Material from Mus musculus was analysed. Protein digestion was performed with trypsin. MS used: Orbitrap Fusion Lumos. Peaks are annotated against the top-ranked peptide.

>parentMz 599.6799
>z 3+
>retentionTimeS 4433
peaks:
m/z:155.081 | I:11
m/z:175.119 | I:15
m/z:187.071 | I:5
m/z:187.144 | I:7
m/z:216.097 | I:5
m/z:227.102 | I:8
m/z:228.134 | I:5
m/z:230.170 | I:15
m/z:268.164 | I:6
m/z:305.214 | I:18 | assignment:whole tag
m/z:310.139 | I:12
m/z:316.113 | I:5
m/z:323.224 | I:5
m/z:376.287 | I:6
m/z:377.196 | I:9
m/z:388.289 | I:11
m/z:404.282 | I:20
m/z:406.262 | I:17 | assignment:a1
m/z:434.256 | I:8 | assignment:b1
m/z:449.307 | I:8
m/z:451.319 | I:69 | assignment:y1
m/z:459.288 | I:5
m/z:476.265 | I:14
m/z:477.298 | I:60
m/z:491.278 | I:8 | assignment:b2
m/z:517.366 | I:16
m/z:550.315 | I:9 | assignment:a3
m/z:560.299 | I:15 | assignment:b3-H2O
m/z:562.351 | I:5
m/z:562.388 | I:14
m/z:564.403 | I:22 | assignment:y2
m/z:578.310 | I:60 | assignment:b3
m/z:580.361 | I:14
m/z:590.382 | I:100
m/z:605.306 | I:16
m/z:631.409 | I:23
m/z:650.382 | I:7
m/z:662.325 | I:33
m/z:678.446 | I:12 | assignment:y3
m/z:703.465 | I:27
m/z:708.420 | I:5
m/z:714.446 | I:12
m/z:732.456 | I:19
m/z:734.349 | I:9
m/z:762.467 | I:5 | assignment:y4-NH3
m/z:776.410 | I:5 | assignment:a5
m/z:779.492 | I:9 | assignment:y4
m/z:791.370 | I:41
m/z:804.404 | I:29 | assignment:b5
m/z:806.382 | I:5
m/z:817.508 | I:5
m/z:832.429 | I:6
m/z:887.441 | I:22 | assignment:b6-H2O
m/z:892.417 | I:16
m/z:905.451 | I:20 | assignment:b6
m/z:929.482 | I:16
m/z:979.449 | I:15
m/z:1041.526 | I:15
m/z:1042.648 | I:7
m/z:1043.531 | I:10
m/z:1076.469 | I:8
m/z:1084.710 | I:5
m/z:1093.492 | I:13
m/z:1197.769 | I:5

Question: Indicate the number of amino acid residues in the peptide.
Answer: It contains 11 residues.

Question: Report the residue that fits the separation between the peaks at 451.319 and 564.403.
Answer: With a residue mass of 113.084, leucine or isoleucine (L/I) matches the gap of 113.084.

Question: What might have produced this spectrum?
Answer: (+304.21)-EGSPETLTNLK(+304.21)
Probability correct: 99%
Runners-up: n/a

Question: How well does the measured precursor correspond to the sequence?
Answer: From the calculated m/z, 599.6798, an error of +0.1 ppm follows.

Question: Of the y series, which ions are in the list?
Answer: y1, y2, y3 and y4.

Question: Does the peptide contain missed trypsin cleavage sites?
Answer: There are none.

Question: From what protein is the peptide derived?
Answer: Very-long-chain (3R)-3-hydroxyacyl-CoA dehydratase 3 (Hacd3, Q8K2C9), residues 136 to 146.